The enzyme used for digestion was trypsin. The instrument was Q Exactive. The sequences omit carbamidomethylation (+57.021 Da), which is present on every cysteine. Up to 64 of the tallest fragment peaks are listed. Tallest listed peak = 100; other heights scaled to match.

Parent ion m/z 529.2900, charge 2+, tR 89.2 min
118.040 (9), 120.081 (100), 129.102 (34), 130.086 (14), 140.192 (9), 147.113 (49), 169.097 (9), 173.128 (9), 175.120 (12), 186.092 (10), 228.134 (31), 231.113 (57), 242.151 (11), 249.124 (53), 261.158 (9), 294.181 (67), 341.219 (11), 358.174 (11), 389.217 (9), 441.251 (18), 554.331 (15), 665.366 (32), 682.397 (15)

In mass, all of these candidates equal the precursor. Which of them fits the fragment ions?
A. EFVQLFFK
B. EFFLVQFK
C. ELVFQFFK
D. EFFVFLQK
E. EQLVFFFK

EFVQLFFK (A). The counts of b and y ions that match are 5 for A, 3 for B, 3 for C, 1 for D and 3 for E.

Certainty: high, 99%
Peak identities: 120.08 [imm. F], 129.10 [y1-H2O], 130.09 [y1-NH3], 147.11 [y1], 228.13 [int(VQ)], 242.15 [int(QL)], 249.12 [a2], 261.16 [int(LF)], 294.18 [y2], 341.22 [int(VQL)], 358.17 [b3-H2O], 389.22 [int(QLF)], 441.25 [y3], 554.33 [y4], 665.37 [y5-NH3], 682.40 [y5]